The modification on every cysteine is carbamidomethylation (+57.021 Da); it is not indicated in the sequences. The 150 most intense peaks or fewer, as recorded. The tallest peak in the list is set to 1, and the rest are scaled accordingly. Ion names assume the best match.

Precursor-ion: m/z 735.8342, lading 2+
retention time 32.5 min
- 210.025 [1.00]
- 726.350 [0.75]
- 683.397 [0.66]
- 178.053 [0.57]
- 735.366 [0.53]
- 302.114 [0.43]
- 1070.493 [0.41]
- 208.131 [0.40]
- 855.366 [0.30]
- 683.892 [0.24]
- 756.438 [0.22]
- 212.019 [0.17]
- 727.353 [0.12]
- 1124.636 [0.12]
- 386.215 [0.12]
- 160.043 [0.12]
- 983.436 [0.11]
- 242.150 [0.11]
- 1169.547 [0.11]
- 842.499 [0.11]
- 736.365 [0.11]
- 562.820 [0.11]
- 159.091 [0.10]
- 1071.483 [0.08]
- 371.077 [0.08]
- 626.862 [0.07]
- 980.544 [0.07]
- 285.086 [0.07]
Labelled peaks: y3 +PNR (386.215), y6 +PNE (726.350), y8 +QE (983.436), y9 +S (1070.493), y10 +V (1169.547), b2 +WD (302.114), W immonium (159.091), y6 isotope (727.353)
Top candidate: WDVSQEPNEPNR, 90%
PTMs: none; Calculated monoisotopic mass: 1469.6535 Da; Precursor mass error: +0.2 ppm; Explained intensity: 30%; Cleavages seen: 5 of 11; From protein: Phosphatase (RAM_47580, A0A9R0UFK4); Species: Amycolatopsis mediterranei; Observed mass: 1469.654 Da

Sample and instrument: Taxon: Amycolatopsis mediterranei S699. Experimental condition: material: cells. Cleaved with trypsin. MS used: Q Exactive.